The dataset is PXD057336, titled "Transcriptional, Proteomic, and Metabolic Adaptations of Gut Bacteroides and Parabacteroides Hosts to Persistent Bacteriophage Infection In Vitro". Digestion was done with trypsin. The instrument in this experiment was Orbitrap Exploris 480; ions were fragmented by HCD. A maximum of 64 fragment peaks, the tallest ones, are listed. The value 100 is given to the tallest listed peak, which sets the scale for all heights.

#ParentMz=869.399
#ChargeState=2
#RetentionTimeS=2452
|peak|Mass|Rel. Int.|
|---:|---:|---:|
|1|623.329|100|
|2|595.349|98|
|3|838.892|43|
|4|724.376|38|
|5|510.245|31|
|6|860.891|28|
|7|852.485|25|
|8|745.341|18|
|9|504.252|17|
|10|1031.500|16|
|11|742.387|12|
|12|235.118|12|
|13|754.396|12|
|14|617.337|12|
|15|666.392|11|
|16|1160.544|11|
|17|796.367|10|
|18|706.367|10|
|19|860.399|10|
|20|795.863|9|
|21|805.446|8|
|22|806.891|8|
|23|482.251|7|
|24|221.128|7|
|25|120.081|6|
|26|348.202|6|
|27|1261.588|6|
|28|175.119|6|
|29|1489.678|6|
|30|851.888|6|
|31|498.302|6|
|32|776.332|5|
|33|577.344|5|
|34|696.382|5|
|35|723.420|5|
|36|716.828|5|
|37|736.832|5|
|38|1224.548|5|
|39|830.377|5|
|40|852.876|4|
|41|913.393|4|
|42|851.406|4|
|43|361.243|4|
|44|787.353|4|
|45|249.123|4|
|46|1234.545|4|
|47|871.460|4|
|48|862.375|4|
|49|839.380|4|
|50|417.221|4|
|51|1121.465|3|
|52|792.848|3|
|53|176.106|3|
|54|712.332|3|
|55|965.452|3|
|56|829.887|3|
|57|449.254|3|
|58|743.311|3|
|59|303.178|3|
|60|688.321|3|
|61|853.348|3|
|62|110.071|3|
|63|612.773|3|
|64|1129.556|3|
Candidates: {"FTGGNTEYNHLSNGAR": 0.99}
Mods: none | Elemental formula: C73H108N24O26 | Calculated monoisotopic mass: 1736.7867 Da | Share of listed intensity explained: 30% | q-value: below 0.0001 | Neutral mass: 1736.783 Da | Order not fixed by the main ion series: Y8-N9, G14-A15
Labelled peaks:
| m/z | ion |
|---|---|
| 175.119 | y1 |
| 303.178 | y3 |
| 417.221 | y4 |
| 504.252 | y5 |
| 617.337 | y6 |
| 754.396 | y7 |
| 1031.500 | y9 |
| 1160.544 | y10 |
| 1261.588 | y11 |
| 688.321 | y12^2 |
| 716.828 | y13^2 |
| 1489.678 | y14 |
| 745.341 | y14^2 |
| 795.863 | y15^2 |
| 249.123 | b2 |
| 1121.465 | b10 |
| 1234.545 | b11 |
| 851.406 | y8-NH3 |
| 736.832 | y14-NH3^2 |
| 787.353 | y15-NH3^2 |
| 221.128 | a2 |
| 860.399 | precursor-H2O^2 |
| 860.891 | precursor-NH3^2 |
| 110.071 | imm H |
| 120.081 | imm F |
| 796.367 | y15^2 isotope |